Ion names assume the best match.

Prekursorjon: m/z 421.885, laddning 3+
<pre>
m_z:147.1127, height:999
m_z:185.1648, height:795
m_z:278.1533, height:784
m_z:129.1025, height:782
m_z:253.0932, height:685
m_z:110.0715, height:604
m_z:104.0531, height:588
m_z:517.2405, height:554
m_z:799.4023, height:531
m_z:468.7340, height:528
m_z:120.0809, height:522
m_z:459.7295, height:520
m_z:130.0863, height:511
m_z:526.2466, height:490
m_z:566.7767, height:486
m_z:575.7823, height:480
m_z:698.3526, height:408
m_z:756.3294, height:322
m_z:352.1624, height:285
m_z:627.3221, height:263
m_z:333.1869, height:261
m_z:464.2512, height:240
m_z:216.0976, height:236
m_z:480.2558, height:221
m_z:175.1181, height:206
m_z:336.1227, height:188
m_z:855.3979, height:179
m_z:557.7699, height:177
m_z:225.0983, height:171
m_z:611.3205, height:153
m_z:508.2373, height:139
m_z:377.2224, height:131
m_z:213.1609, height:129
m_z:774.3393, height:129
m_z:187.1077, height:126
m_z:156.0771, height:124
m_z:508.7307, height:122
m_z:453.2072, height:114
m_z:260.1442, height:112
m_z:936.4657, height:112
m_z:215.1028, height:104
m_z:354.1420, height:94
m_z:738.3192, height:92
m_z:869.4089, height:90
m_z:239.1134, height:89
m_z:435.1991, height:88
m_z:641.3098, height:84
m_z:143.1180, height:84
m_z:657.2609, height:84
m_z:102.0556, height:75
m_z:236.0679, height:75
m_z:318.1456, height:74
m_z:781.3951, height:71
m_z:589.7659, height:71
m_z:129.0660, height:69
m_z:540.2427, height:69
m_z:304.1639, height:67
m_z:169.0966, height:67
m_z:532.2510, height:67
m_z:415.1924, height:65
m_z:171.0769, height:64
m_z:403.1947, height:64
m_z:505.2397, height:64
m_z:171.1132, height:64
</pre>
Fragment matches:
147.1127	y1 +K
278.1533	y2 +M
377.2224	y3 +V
464.2512	y4 +S
611.3205	y5 +F
698.3526	y6 +S
799.4023	y7 +T
936.4657	y8 +H
468.7340	y8++
526.2466	y9++ +D
575.7823	y10++ +V
213.1609	b2 +IV
129.1025	y1-H2O
130.0863	y1-NH3
260.1442	y2-H2O
781.3951	y7-H2O
459.7295	y8-H2O++
517.2405	y9-H2O++
566.7767	y10-H2O++
869.4089	b8-H2O
185.1648	a2
169.0966	internal SV-H2O
187.1077	internal SV
215.1028	internal VD
225.0983	internal DH-CO
239.1134	internal HT
253.0932	internal DH
318.1456	internal SVM
352.1624	internal VDH
354.1420	internal DHT
453.2072	internal VDHT
104.0531	imm. M
110.0715	imm. H
120.0809	imm. F
Plausible peptides:
1. IVDHTSFSVMK (confidence 0.99)
Modified residues: none | Calculated mass: 1262.6329 Da | Explained intensity: 77% | Bonds covered: 10 of 10 | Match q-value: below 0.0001 | Measured neutral mass: 1262.633 Da | Order not shown by the fragments: none

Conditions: Taxon: Bos taurus. Digestion was done with trypsin. Analysis was carried out on Q Exactive HF.